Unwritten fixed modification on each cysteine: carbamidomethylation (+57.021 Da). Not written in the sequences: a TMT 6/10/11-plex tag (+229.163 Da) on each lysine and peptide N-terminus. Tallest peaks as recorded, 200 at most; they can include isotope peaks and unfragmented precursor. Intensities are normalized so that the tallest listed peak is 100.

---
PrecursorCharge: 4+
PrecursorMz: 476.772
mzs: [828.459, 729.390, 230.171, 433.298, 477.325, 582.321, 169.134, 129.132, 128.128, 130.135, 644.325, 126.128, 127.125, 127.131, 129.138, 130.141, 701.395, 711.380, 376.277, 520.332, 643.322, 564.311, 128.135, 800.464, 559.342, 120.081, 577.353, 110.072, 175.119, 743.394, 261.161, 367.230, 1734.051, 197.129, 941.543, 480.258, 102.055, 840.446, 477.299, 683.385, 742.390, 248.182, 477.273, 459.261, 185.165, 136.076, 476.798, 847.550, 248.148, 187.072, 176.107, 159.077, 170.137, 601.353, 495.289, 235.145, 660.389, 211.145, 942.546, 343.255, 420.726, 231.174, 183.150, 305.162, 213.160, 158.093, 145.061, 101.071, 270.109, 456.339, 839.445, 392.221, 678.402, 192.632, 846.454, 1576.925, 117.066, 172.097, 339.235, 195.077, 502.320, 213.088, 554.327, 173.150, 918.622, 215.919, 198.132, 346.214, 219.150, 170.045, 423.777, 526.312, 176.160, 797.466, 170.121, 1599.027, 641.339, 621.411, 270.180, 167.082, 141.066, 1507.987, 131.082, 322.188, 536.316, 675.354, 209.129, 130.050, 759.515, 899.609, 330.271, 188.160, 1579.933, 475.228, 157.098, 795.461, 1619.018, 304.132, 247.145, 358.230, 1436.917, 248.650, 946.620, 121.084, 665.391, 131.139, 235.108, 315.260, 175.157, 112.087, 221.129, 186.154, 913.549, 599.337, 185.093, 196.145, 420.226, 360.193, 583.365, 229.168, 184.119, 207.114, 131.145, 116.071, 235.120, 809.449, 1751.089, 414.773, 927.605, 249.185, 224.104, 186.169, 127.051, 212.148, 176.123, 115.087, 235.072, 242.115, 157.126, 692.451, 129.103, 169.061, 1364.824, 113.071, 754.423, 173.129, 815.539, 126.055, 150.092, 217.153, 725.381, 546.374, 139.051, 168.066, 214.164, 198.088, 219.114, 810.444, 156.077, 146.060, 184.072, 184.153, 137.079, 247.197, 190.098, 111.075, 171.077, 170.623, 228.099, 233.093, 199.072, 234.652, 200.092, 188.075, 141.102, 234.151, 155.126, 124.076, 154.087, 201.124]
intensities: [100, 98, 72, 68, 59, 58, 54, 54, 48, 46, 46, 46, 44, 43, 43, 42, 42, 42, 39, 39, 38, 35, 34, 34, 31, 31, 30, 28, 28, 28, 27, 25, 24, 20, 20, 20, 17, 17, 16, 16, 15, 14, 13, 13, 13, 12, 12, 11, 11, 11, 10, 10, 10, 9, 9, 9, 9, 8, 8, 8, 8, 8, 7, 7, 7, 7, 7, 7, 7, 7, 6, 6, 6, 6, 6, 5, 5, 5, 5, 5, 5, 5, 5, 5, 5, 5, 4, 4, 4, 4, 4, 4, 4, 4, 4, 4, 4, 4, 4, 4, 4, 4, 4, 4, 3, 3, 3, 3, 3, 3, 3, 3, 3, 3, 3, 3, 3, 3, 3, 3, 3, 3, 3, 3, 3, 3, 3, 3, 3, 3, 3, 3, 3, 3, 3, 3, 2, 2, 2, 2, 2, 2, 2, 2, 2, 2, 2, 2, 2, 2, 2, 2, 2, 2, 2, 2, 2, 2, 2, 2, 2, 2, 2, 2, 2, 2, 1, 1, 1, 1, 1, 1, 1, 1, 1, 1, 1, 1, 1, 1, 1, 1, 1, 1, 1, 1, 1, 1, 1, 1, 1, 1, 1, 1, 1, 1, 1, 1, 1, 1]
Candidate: HQSFVLVGETGSGK [near certain]
Mods: only the fixed ones
Formula: C79[13C]8H140N20[15N]2O25
Calculated monoisotopic mass: 1903.0569 Da
Intensity explained: 62%
Bond coverage: 11 of 13
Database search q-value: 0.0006
Organism: Homo sapiens
Neutral mass: 1903.059 Da
Order not shown by the fragments: V7-E9
Annotation: 828.46 is b5 | 729.39 is b4 | 230.17 is whole tag | 433.30 is y2 | 582.32 is b3 | 129.13 is reporter ion | 128.13 is reporter ion | 130.14 is reporter ion | 126.13 is reporter ion | 127.13 is reporter ion | 127.13 is reporter ion | 129.14 is reporter ion | 130.14 is reporter ion | 701.40 is a4 | 711.38 is b4-H2O | 376.28 is y1 | 520.33 is y3 | 564.31 is b3-H2O | 128.14 is reporter ion | 800.46 is a5 | 559.34 is y4-H2O | 120.08 is imm(F) | 577.35 is y4 | 110.07 is imm(H) | 367.23 is b1 | 941.54 is b6 | 102.06 is imm(E) | 185.17 is internal VL-CO | 248.15 is b2^2 | 187.07 is internal GE | 159.08 is internal TG | 495.29 is b2 | 660.39 is y5-H2O | 942.55 is b6 isotope | 231.17 is whole tag isotope | 213.16 is internal VL | 145.06 is internal GS | 101.07 is imm(Q) | 678.40 is y5 | 846.45 is y7-H2O | 117.07 is internal GS-CO | 339.24 is a1 | 502.32 is y3-H2O | 554.33 is a3 | 219.15 is internal FV-CO | 270.18 is internal LVG | 141.07 is internal TG-H2O | 131.08 is internal TG-CO | 157.10 is internal VG | 247.15 is internal FV | 248.65 is b2^2 isotope | 121.08 is imm(F) isotope | 131.14 is reporter ion | 235.11 is internal SF | 913.55 is a6 | 184.12 is b1^2 | 207.11 is internal SF-CO | 131.15 is reporter ion | 186.17 is internal VL-CO isotope | 127.05 is internal GS-H2O | 129.10 is internal VG-CO | 169.06 is internal GE-H2O | 217.15 is y2^2 | 214.16 is internal VL isotope | 111.08 is imm(H) isotope | 188.08 is internal GE isotope

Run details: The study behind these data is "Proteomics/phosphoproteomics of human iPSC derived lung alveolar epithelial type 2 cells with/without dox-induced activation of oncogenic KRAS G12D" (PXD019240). Origin (species): Homo sapiens. The sample: strain: iPSC line with NKX2-1 GFP and SFTPC tdTomato reporters; material: iPSC-derived alveolar epithelial type 2 cells; genotype: doxycycline-inducible KRAS G12D in AAVS1; extract: whole proteome; tmt mix: doxycycline vs vehicle. Proteins were cut into peptides with trypsin. Tandem mass spectra were obtained on Q Exactive HF-X. Fragment peaks have been charge-reduced to 1+ wherever their charge could be determined.